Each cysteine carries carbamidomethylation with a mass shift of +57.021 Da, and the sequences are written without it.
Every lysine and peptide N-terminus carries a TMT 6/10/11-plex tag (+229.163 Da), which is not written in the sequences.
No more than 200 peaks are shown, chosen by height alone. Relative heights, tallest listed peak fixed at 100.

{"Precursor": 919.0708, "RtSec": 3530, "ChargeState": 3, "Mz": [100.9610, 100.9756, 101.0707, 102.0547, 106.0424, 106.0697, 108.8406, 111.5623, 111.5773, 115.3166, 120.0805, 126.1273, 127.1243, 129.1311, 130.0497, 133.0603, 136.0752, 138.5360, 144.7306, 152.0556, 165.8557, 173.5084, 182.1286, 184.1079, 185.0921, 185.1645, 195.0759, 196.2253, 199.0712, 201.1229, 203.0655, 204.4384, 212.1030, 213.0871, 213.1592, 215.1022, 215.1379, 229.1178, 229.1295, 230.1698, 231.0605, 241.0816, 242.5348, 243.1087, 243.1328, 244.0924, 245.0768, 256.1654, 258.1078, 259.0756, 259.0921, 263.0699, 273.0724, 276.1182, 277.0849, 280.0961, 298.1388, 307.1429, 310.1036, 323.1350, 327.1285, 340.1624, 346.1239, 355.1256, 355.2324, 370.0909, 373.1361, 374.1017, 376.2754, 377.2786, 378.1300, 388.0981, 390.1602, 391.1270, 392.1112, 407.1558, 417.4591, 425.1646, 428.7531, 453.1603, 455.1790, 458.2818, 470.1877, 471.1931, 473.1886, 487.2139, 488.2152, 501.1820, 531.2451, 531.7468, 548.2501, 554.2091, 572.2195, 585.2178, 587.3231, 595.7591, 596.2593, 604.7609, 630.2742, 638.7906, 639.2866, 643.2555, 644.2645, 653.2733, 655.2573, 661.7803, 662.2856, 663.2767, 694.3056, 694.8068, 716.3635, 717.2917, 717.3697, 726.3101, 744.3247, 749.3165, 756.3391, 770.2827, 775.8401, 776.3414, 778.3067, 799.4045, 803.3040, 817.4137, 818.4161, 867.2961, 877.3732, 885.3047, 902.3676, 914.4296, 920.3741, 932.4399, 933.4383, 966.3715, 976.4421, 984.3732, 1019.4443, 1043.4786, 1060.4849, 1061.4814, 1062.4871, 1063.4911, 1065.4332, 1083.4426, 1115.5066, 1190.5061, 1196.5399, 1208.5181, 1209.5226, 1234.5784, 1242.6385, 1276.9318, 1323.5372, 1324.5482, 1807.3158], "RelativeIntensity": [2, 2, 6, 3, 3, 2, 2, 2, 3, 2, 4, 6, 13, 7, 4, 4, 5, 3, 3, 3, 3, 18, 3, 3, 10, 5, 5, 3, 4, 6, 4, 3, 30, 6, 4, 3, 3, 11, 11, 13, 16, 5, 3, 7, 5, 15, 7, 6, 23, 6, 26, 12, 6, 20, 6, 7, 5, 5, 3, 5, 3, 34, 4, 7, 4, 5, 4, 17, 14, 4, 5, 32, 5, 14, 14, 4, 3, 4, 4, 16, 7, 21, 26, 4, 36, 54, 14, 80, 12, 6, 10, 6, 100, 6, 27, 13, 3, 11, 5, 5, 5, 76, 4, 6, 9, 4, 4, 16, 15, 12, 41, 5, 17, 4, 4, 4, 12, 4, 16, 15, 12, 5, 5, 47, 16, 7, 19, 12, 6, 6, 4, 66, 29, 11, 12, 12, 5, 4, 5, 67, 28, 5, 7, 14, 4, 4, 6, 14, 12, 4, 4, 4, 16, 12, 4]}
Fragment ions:
276.12	y2
390.16	y3
487.21	y4
458.28	b2
587.32	b3
716.36	b4
817.41	b5
932.44	b6
1061.48	b7
1208.52	b8
1323.54	b9
130.05	y1-H2O
258.11	y2-H2O
259.09	y2-NH3
373.14	y3-NH3
470.19	y4-NH3
585.22	y5-NH3
799.40	b5-H2O
914.43	b6-H2O
1043.48	b7-H2O
1190.51	b8-H2O
327.13	int(DPN)
340.16	int(PNQ)
346.12	int(ETD)
374.10	int(DEM[Oxidation]-H2O)
378.13	int(DFD)
391.13	int(M[Oxidation]DQ)
392.11	int(DEM[Oxidation])
101.07	immonium Q
102.05	immonium E
120.08	immonium F
230.17	cleaved tag
126.13	reporter
127.12	reporter
129.13	reporter
471.19	y4-NH3 isotope
488.22	y4 isotope
717.37	b4 isotope
818.42	b5 isotope
933.44	b6 isotope
1062.49	b7 isotope
1063.49	b7 2nd isotope
1209.52	b8 isotope
1324.55	b9 isotope
Leading candidate: EVEETDEM[Oxidation]DQVELVDFDPNQE
Confidence: 0.99
PTMs: oxidation on M8; Chemical formula: C112[13C]4H176N25[15N]O49S; Theoretical neutral mass: 2754.1905 Da; Precursor error: +0.0 ppm; Matched intensity: 42%; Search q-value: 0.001; Measured neutral mass: 2754.191 Da; Peptide ends: one end was not made by the enzyme; Residues the ladder does not order: E1-V2, Q10-D17, Q20-E21

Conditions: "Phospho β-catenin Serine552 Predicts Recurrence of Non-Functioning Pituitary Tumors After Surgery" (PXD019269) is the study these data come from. Origin (species): Homo sapiens. Conditions of this sample: material: pituitary tumour tissue; clinical group: non-functioning pituitary tumour; extract: TiO2 phosphopeptide enrichment; tmt channels: non-invasive/non-recurrent (126), invasive (127, 129), recurrent (130); fraction: bRPLC fraction 9. Proteins were cut into peptides with trypsin. MS instrument: LTQ Orbitrap | fragmentation: HCD.